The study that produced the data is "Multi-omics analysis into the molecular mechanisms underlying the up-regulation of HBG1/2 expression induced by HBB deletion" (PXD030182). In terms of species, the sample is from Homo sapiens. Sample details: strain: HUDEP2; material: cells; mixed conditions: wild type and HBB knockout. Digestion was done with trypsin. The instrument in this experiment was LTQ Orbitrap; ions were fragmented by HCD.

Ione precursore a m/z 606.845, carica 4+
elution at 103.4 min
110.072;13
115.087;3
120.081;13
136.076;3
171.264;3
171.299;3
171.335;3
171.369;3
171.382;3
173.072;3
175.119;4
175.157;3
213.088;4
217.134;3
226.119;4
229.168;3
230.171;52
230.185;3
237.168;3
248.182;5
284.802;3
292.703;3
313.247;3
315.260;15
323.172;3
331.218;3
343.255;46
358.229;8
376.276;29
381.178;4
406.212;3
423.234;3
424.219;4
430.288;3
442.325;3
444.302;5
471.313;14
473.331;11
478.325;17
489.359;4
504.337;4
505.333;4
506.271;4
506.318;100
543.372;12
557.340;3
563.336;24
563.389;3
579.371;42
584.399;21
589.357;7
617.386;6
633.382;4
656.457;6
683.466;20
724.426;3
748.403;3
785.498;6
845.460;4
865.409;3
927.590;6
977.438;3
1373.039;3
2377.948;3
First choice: [+229.1629]-QILVPFPPQTAASPDEQK[+229.1629] (confidence 0.99)
Formula: C105[13C]8H180N24[15N]2O32
Theoretical neutral mass: 2423.3466 Da
Backbone bonds with an ion: 10 of 17
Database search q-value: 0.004
Organism: Homo sapiens
Neutral mass: 2423.351 Da
Ions assigned: imm. F 120.081; tag ion 230.171; internal-PPQ 323.172; b1 358.229; y1 376.276; y5²⁺ 423.234; internal-PPQT 424.219; b2 471.313; y2 504.337; b3 584.399; y3 633.382; b4 683.466; y4 748.403; y5 845.460; b6 927.590